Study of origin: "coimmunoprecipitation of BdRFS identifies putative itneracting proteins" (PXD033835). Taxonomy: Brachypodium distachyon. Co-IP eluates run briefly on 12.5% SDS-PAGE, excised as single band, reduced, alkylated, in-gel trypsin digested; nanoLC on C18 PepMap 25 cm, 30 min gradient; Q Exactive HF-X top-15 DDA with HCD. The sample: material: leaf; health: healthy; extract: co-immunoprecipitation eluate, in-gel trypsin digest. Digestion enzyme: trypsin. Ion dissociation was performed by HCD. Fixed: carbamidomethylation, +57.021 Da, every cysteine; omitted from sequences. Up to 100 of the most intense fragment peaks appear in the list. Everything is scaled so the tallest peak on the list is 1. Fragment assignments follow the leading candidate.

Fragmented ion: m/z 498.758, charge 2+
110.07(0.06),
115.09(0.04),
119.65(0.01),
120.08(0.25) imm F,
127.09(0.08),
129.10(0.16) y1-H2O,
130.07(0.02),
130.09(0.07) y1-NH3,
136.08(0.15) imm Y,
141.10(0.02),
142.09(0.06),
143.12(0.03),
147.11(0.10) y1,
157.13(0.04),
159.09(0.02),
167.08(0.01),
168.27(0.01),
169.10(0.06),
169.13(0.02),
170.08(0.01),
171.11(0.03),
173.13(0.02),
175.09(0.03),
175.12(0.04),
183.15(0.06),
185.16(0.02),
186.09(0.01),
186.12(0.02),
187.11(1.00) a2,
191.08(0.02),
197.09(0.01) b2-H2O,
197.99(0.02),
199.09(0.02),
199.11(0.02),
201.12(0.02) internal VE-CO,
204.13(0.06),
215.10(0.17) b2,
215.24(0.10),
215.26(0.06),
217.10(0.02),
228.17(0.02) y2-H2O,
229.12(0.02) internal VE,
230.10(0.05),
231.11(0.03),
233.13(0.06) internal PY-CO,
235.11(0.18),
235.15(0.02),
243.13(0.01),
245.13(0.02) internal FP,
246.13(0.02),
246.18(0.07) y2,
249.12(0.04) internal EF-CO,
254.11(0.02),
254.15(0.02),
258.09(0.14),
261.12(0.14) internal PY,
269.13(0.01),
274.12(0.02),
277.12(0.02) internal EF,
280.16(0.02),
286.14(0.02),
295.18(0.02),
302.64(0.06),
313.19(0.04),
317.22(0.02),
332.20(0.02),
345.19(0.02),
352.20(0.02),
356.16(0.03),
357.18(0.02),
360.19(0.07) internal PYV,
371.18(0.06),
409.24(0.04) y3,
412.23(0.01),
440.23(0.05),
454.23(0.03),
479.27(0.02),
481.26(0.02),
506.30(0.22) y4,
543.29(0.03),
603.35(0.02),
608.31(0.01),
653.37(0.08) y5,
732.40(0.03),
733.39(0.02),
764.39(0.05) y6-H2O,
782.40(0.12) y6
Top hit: DVEFPYVK - 99%
Calculated monoisotopic mass: 995.4964 Da; Taxon: Brachypodium distachyon; Observed mass: 995.501 Da